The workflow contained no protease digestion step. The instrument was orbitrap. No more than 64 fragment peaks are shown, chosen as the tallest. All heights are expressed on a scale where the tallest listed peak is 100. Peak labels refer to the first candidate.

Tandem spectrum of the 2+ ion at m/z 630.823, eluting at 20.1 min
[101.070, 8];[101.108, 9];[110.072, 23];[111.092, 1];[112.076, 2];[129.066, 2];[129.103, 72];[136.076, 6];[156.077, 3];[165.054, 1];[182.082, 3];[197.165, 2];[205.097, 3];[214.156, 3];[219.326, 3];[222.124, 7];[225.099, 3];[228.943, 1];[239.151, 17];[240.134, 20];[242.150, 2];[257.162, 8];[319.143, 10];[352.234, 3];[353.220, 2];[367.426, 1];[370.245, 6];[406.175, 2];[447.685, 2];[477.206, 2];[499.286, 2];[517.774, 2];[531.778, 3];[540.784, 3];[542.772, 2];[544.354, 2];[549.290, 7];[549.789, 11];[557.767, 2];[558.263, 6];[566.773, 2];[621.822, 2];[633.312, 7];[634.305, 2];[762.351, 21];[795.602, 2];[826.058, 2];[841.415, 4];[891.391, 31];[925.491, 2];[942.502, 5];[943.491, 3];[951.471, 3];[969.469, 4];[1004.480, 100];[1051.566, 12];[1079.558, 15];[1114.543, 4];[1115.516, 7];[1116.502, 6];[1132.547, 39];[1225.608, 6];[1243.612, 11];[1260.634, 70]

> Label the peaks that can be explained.
182.08	y(1) +Y
319.14	y(2) +H
406.18	y(3) +S
477.21	y(4) +A
633.31	y(5) +R
762.35	y(6) +E
891.39	y(7) +E
1004.48	y(8) +I
1132.55	y(9) +Q
566.77	y(9)^2+
257.16	b(2) +KQ
370.25	b(3) +I
499.29	b(4) +E
942.50	b(8)
1079.56	b(9) +H
1114.54	y(9)-18
1115.52	y(9)-17
557.77	y(9)-18^2+
558.26	y(9)-17^2+
239.15	b(2)-18
240.13	b(2)-17
352.23	b(3)-18
353.22	b(3)-17
925.49	b(8)-17
531.78	b(9)-17^2+
101.11	a(1)
1051.57	a(9)
621.82	precursor-18^2+
1260.63	precursor
214.16	int(QI-28)
225.10	int(SH)
242.15	int(QI)
101.07	Imm-Q
110.07	Imm-H
136.08	Imm-Y

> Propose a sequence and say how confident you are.
KQIEERASHY - 99%

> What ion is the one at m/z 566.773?
m/z 566.773 is y(9)^2+: the last 9 residues (QIEERASHY), charge 2+.

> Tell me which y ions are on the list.
y1, y2, y3, y4, y5, y6, y7, y8 and y9.